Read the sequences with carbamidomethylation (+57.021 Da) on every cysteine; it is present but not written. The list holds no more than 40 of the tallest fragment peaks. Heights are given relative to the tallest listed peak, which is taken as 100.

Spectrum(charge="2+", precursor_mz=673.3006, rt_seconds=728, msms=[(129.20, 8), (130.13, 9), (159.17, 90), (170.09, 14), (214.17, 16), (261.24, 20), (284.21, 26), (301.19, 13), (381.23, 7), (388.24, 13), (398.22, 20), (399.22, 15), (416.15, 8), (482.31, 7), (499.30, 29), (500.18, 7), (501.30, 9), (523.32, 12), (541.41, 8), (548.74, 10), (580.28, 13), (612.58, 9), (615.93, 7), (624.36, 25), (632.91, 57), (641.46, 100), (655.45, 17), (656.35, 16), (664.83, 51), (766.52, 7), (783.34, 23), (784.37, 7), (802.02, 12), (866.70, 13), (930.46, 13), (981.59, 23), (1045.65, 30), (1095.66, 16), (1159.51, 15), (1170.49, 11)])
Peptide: WNDM[Oxidation]GNITHNK
Match probability: 0.99
Chemical formula: C56H84N18O19S
Theoretical neutral mass: 1344.5881 Da
Mass error: -1.1 ppm
Bond coverage: 7 of 10
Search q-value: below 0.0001
Protein: Tyrosine-protein phosphatase non-receptor type 14 (PTPN14, Q15678)
Organism: Homo sapiens
Observed mass: 1344.587 Da
Fragment annotation:
y9	1045.65
y4	499.30
b2-NH3	284.21
y7	783.34
y3	398.22
y2	261.24
y10	1159.51
y8	930.46
y10++	580.28
a3	388.24
b2	301.19
y9++	523.32
y1-NH3	130.13
y1-H2O	129.20
b3	416.15
y3-NH3	381.23
y7-NH3	766.52
y7 M+1	784.37
y4-NH3	482.31
y4 M+1	500.18

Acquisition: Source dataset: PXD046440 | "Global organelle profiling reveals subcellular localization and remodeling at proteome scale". The study's record names Homo sapiens and Human coronavirus OC43. Experimental condition: strain: HEK293; material: cells. Digestion enzyme: trypsin. The fragmentation method was HCD, and the measurements were made on Orbitrap Fusion Lumos. Expect fragment mass errors of up to 0.5 m/z.